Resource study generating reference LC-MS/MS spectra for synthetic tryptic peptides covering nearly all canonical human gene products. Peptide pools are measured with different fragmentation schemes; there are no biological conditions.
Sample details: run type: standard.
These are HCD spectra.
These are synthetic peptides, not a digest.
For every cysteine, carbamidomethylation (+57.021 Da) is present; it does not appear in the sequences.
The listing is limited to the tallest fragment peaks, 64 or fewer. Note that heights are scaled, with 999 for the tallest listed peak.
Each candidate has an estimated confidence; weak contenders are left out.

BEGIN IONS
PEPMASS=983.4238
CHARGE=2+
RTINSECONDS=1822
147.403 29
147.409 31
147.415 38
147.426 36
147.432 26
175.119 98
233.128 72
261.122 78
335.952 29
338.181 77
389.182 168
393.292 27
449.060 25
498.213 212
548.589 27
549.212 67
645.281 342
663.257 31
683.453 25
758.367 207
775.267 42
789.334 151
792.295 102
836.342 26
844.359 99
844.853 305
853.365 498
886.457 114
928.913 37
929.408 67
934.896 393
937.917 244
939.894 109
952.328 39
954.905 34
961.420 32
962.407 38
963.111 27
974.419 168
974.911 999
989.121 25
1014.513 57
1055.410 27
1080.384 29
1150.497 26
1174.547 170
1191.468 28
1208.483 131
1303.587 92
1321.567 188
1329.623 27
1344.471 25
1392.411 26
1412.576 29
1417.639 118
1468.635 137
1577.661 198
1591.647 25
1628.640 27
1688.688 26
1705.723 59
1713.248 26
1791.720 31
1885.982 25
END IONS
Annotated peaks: 175.119 [y1+], 233.128 [a2+], 261.122 [b2+], 338.181 [y2+], 389.182 [b3+], 498.213 [y3+], 549.212 [b4+], 645.281 [y4+], 663.257 [b5+], 758.367 [y5+], 775.267 [b6-NH3+], 789.334 [y11++], 792.295 [b6+], 844.359 [y12-H2O++], 844.853 [y12-NH3++], 853.365 [y12++], 886.457 [y6+], 934.896 [y13++], 952.328 [b7+], 974.419 [precursor-H2O++], 974.911 [precursor-NH3++], 1014.513 [y7+], 1080.384 [b8+], 1174.547 [y8+], 1191.468 [b9-NH3+], 1208.483 [b9+], 1303.587 [y9+], 1321.567 [b10+], 1417.639 [y10+], 1468.635 [b11+], 1577.661 [y11+], 1688.688 [y12-NH3+], 1705.723 [y12+], 1791.720 [b13+]
Assignment: PYQCNECQKLFCYR
Estimated probability: 0.99
Mods: only the fixed ones | Error: -0.1 ppm | Share of listed intensity explained: 82% | Bond coverage: 13 of 13 | Neutral mass: 1964.833 Da | Residues whose order the peaks leave open: none